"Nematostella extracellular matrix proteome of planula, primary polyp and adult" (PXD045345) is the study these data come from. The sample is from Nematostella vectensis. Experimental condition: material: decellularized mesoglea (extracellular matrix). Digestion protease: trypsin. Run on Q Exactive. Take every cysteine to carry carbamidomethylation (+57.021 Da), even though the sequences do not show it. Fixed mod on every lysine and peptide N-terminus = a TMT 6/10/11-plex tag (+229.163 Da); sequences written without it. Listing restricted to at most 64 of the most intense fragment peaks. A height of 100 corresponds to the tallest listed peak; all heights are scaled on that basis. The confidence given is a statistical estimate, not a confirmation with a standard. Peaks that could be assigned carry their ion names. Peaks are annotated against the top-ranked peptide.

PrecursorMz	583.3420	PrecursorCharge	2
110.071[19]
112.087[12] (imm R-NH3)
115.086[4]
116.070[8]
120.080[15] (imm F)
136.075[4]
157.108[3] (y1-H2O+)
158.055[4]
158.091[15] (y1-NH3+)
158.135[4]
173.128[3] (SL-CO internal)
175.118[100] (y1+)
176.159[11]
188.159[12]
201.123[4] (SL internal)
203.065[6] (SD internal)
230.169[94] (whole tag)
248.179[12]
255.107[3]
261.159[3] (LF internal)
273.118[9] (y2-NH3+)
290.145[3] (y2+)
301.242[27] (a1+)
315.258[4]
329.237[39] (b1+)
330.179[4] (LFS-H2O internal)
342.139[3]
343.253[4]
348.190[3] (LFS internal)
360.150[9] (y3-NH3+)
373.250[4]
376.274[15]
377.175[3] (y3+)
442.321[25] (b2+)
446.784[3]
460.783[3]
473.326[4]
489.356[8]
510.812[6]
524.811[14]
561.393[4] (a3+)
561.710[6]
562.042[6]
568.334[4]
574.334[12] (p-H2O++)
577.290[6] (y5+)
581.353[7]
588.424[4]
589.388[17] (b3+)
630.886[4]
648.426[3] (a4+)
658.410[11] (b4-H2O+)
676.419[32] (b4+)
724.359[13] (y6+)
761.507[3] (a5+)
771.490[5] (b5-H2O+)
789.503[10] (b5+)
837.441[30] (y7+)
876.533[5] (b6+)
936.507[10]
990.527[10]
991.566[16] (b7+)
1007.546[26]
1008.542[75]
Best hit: VLFSLSDR, probability 99%
Explained intensity: 64% | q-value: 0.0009 | Source protein: Gelsolin-like domain-containing protein (NEMVEDRAFT_v1g243391, A7S7K4) | Residues: 275-282 | Taxon: Nematostella vectensis | Order taken from the database: none